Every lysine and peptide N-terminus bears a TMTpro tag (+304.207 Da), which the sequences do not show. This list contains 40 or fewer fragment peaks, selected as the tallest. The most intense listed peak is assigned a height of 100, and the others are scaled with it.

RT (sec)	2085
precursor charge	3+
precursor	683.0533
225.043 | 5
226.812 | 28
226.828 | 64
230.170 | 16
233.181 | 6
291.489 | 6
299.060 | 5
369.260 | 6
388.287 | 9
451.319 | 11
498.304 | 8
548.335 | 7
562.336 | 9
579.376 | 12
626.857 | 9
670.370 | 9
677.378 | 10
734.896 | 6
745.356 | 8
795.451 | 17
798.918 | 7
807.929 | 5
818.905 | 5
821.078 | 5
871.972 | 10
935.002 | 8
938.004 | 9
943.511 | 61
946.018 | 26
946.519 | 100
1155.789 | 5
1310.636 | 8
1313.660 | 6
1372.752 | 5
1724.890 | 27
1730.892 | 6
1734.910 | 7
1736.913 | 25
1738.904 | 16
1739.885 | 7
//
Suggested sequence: KEEQESEQK, probability 0.99
PTMs: only the fixed ones | Chemical formula: C69[13C]21H150N16[15N]6O30 | Bonds covered: 7 of 8 | Precursor neutral mass: 2046.138 Da | Order not fixed by the main ion series: none
Ions assigned: 795.451 = y4, 579.376 = y2, 451.319 = y1, 677.378 = p-NH3^3, 562.336 = b4^2, 670.370 = b6^2, 626.857 = b5^2, 498.304 = b3^2, 1310.636 = y8, 798.918 = b8^2, 734.896 = b7^2, 369.260 = b1^2

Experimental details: Cleaved with trypsin. Instrument of acquisition: Orbitrap Fusion Lumos.